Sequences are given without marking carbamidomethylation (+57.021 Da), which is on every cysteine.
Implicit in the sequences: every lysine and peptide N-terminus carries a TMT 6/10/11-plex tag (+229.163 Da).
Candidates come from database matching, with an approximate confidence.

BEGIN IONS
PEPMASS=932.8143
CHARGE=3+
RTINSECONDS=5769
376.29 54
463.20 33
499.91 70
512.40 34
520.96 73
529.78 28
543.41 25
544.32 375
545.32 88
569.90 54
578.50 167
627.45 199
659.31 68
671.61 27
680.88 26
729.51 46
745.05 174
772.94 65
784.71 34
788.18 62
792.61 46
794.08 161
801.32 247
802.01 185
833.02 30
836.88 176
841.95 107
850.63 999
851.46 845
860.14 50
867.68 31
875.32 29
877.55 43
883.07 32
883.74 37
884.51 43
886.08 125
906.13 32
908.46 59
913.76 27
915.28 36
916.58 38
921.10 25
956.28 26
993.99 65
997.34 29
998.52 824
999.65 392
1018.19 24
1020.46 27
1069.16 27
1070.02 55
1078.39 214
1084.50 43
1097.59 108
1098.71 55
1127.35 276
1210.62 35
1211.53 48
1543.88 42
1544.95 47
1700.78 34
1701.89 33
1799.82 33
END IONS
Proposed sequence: GPKS[Phospho]DDDGFEIVPIEDPAK
Confidence in the match: very high
Modifications: phosphorylation on S4
Molecular formula: C113[13C]12H198N24[15N]3O42P
Theoretical neutral mass: 2795.4239 Da
Matched intensity: 67%
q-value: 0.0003
Source protein: pre-rRNA 2'-O-ribose RNA methyltransferase FTSJ3 (FTSJ3, Q8IY81)
Residues: 641-659
Residues the ladder does not order: G1-S4, G8-F9, P13-E15, P17-A18
Peak annotations: 376.29 is y1, 463.20 is b5-H3PO4 2+, 499.91 is y7 2+, 512.40 is b5 2+, 520.96 is b6-H3PO4 2+, 544.32 is y3, 545.32 is y3 isotope, 569.90 is b6 2+, 578.50 is b7-H3PO4 2+, 627.45 is b7 2+, 659.31 is y4, 729.51 is b9 2+, 745.05 is b10-H3PO4 2+, 794.08 is b10 2+, 801.32 is b11-H3PO4 2+, 850.63 is b11 2+, 884.51 is y6-NH3, 908.46 is b4, 998.52 is y7, 999.65 is y7 isotope, 1020.46 is b15-H3PO4 2+, 1078.39 is b16-H3PO4 2+, 1097.59 is y8, 1098.71 is y8 isotope, 1127.35 is b16 2+, 1210.62 is y9, 1543.88 is y12, 1544.95 is y12 isotope, 1700.78 is b12-H3PO4, 1701.89 is b12-H3PO4 isotope

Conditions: The sample material stems from Homo sapiens. Proteins were cut into peptides with trypsin. Instrument used: Orbitrap Fusion Lumos. Fragmentation used: CID. MS2 resolution: low (0.5 m/z tolerance).